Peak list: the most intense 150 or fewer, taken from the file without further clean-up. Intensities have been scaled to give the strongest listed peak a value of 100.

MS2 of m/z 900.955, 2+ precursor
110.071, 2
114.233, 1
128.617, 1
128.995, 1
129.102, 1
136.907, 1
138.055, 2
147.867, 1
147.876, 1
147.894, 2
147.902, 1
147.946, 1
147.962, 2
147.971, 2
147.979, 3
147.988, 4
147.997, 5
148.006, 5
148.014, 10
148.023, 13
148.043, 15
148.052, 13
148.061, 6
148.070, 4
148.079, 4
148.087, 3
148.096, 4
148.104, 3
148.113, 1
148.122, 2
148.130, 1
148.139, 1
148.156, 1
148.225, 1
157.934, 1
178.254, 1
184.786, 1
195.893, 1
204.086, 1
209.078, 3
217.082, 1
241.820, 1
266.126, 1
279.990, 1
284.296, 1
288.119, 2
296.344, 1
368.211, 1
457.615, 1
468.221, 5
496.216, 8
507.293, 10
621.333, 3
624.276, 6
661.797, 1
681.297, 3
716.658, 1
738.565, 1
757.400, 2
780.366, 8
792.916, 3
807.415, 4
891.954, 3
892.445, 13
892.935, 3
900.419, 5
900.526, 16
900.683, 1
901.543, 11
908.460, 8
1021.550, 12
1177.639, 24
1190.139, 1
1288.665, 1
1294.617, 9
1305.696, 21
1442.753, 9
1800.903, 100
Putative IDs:
1. SEAAHQGVITWNPPQR(+10.01), almost certain, 99%
Modified residues: a heavy SILAC label on R16 | Chemical formula: C72[13C]6H119N21[15N]4O24 | Theoretical neutral mass: 1799.8942 Da | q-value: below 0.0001 | Protein match: Receptor-type tyrosine-protein phosphatase C (PTPRC, P08575) | Position in protein: 402-417 | Protein's organism: Homo sapiens | Precursor neutral mass: 1799.895 Da | Residues whose order the peaks leave open: S1-E2, P13-R16
Assignments: 507.29 y4, 621.33 y5, 807.42 y6, 908.46 y7, 1021.55 y8, 1177.64 y10, 1305.70 y11, 1442.75 y12, 757.40 y13++, 792.92 y14++, 217.08 b2, 288.12 b3, 496.22 b5, 624.28 b6, 681.30 b7, 780.37 b8, 1294.62 b12, 1288.67 y11-NH3, 468.22 a5, 891.95 precursor-H2O++, 892.45 precursor-NH3++, 1800.90 precursor, 110.07 imm. H

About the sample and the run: Organism: Homo sapiens. Conditions of this sample: strain: Jurkat T cells with heavy-labelled Raji B cells; material: PD-1-OST affinity-purified complexes from cell lysate; extract: Strep-Tactin affinity purification. Peptides were produced with trypsin as the protease. Spectra from Orbitrap Fusion Lumos. The peak lists were processed by MaxQuant, which moves fragments of known charge to their 1+ m/z.